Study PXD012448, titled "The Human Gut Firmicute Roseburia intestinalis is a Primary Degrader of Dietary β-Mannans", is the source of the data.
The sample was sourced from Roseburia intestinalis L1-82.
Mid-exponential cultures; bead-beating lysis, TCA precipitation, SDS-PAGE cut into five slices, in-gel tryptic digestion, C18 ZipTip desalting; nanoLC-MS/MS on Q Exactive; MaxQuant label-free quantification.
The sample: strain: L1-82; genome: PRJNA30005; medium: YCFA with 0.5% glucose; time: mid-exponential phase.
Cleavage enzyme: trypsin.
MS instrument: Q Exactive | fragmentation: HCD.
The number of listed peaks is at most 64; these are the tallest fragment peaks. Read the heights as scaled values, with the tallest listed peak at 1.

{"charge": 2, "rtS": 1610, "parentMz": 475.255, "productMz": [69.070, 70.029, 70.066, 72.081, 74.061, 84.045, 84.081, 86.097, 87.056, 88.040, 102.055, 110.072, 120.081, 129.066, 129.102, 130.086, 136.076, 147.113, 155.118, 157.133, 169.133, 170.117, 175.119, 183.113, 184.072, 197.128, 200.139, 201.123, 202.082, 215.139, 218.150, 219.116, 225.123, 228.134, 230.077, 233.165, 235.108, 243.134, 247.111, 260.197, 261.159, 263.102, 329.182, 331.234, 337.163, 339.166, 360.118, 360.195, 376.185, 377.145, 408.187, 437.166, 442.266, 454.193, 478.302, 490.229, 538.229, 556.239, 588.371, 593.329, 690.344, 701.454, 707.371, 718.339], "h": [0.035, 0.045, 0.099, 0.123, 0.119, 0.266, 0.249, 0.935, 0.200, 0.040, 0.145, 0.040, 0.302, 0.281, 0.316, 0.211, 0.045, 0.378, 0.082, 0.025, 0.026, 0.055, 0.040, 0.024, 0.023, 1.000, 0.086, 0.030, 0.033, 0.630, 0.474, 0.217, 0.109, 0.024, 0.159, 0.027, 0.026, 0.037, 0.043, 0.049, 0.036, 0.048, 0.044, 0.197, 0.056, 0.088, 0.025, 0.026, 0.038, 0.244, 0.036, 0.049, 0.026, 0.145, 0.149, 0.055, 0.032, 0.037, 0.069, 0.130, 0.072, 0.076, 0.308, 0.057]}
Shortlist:
  EINDFLAK, 99%
Monoisotopic mass: 948.4916 Da | Matched intensity: 69% | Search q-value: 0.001 | Taxon: Roseburia intestinalis | Observed mass: 948.495 Da | Order not fixed by the main ion series: E1-I2
Labelled peaks: 147.113 y1 +K, 218.150 y2 +A, 331.234 y3 +L, 478.302 y4 +F, 593.329 y5 +D, 707.371 y6 +N, 243.134 b2 +EI, 129.102 y1-18, 130.086 y1-17, 200.139 y2-18, 201.123 y2-17, 690.344 y6-17, 225.123 b2-18, 339.166 b3-18, 454.193 b4-18, 102.055 a1, 215.139 a2, 329.182 a3, 202.082 int. ND-28, 228.134 int. IN, 230.077 int. ND, 233.165 int. FL-28, 235.108 int. DF-28, 261.159 int. FL, 263.102 int. DF, 376.185 int. DFL, 377.145 int. NDF, 490.229 int. INDF, 84.045 imm. E-18, 84.081 imm. K-17, 86.097 imm. L/I, 87.056 imm. N, 88.040 imm. D, 120.081 imm. F